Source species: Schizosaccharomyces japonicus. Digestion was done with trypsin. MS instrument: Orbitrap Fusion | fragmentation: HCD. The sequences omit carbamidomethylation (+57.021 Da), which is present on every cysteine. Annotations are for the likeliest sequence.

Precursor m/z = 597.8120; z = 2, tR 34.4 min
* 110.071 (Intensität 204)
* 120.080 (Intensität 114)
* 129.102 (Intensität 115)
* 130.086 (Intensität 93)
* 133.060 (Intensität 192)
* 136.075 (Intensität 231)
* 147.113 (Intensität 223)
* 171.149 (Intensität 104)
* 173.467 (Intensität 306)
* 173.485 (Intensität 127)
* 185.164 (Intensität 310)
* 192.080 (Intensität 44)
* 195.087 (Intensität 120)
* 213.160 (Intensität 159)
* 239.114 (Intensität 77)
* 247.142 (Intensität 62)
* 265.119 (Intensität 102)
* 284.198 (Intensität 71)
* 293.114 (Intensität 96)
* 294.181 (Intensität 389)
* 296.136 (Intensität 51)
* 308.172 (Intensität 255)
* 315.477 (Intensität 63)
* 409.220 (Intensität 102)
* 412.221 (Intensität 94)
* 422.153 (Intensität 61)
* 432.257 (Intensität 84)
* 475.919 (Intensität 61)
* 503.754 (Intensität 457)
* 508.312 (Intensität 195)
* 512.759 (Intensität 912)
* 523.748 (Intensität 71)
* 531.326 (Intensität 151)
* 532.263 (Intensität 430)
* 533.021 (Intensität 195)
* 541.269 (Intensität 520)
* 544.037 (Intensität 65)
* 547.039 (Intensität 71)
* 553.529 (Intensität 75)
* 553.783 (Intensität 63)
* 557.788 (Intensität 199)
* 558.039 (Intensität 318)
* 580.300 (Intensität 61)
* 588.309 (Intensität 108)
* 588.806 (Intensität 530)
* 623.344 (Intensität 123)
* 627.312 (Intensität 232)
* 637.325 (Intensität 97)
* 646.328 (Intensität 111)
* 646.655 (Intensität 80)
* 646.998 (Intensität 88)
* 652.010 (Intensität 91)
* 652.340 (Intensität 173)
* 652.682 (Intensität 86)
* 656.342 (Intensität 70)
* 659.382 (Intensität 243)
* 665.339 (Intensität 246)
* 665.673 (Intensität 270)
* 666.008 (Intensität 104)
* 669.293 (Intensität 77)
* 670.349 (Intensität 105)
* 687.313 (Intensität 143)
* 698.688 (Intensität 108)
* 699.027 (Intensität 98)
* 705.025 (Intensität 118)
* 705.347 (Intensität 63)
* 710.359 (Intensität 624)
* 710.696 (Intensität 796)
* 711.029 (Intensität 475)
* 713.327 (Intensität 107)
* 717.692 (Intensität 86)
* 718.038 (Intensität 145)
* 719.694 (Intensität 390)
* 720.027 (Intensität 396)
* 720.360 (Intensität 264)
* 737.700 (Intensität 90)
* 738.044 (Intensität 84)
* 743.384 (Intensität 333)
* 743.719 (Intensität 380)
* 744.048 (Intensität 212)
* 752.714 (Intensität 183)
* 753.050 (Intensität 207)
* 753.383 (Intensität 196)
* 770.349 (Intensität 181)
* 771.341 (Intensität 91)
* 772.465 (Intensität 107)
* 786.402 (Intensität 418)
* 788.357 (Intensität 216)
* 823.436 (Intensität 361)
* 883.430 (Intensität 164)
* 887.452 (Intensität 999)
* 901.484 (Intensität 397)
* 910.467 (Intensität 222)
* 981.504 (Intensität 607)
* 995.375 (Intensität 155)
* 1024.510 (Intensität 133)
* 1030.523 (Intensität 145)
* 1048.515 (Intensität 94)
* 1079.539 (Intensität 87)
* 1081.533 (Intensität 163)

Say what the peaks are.
| m/z | ion |
|---|---|
| 110.071 | immonium H |
| 120.080 | immonium F |
| 129.102 | y1-H2O |
| 130.086 | y1-NH3 |
| 136.075 | immonium Y |
| 147.113 | y1 |
| 294.181 | y2 |
| 296.136 | internal-GHT |
| 308.172 | b3 |
| 409.220 | b4 |
| 503.754 | y8-H2O++ |
| 508.312 | y4 |
| 512.759 | y8++ |
| 532.263 | y9-H2O++ |
| 541.269 | y9++ |
| 588.806 | precursor-H2O++ |
| 623.344 | y5 |
| 669.293 | b6-H2O |
| 687.313 | b6 |
| 770.349 | b7-H2O |
| 786.402 | y6 |
| 788.357 | b7 |
| 883.430 | b8-H2O |
| 887.452 | y7 |
| 1024.510 | y8 |
| 1048.515 | b9 |
| 1081.533 | y9 |

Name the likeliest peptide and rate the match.
  IGHTYDTLFK: high, 99%

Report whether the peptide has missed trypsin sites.
Zero missed sites.

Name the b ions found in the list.
b3, b4, b6, b7 and b9.

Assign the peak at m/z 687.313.
The ion b6 accounts for m/z 687.313: the first 6 residues (IGHTYD), charge 1+.